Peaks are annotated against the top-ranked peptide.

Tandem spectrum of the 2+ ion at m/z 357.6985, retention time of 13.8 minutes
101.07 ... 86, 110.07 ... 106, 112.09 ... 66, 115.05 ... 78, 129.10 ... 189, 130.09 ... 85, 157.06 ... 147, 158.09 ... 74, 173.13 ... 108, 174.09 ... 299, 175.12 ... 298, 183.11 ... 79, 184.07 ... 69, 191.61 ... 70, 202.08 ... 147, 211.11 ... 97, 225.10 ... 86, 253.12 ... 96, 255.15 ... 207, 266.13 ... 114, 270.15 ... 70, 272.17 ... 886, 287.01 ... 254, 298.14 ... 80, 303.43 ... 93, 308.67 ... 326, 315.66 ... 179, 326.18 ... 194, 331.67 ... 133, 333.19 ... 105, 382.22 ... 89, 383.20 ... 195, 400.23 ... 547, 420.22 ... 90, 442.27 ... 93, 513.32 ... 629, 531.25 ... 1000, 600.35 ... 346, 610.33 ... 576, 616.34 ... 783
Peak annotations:
y1 +R	175.12
y2 +P	272.17
y5 +ALG	513.32
y6 +S	600.35
b2 +NS	202.08
y1-NH3	158.09
y2-NH3	255.15
b2-H2O	184.07
a2	174.09
immonium R-NH3	112.09
Shortlist:
1. NSALGPR (confidence 60%)
2. NSLAGPR (confidence 35%)

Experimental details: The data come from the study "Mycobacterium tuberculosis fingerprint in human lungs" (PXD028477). The study's record names Homo sapiens and Mycobacterium tuberculosis H37Rv. The sample: material: exhaled breath condensate; extract: total protein, trypsin digest. Proteins were cut into peptides with trypsin. Acquisition instrument: Q Exactive HF-X.